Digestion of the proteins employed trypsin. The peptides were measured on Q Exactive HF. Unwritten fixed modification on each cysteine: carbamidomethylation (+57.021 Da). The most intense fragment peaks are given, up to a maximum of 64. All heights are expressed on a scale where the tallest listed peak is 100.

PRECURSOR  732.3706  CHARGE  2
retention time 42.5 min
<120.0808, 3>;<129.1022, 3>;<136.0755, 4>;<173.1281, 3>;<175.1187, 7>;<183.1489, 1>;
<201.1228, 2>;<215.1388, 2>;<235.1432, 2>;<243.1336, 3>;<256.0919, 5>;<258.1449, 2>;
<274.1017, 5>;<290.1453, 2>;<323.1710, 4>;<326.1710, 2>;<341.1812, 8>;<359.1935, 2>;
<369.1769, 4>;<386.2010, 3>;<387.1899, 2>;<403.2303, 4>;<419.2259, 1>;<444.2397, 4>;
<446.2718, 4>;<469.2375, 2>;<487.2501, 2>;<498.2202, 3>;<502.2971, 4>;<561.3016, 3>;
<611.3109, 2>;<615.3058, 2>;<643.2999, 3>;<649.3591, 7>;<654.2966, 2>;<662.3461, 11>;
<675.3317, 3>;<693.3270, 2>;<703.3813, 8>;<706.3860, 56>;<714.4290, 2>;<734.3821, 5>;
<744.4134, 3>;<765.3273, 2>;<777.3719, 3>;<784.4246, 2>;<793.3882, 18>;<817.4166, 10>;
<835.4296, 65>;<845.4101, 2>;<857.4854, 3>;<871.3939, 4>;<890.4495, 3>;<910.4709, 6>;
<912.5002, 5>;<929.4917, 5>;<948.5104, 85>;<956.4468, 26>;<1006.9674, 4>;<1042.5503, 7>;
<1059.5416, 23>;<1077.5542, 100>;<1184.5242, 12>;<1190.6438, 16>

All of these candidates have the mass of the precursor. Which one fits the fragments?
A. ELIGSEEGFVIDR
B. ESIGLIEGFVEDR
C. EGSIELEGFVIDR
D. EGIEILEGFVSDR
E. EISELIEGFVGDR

Candidate C: EGSIELEGFVIDR. Ion types: b and y; matched: 9 for A, 4 for B, 12 for C, 2 for D and 4 for E.

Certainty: 99%
Ions assigned:
175.1187: y1 +R
290.1453: y2 +D
403.2303: y3 +I
502.2971: y4 +V
649.3591: y5 +F
706.3860: y6 +G
835.4296: y7 +E
948.5104: y8 +L
1077.5542: y9 +E
1190.6438: y10 +I
274.1017: b3 +EGS
387.1899: b4 +I
386.2010: y3-NH3
817.4166: y7-H2O
1059.5416: y9-H2O
256.0919: b3-H2O
369.1769: b4-H2O
498.2202: b5-H2O
359.1935: a4
173.1281: internal-SI-CO
201.1228: internal-SI
215.1388: internal-IE-CO
243.1336: internal-IE
258.1449: internal-GSI
120.0808: F immonium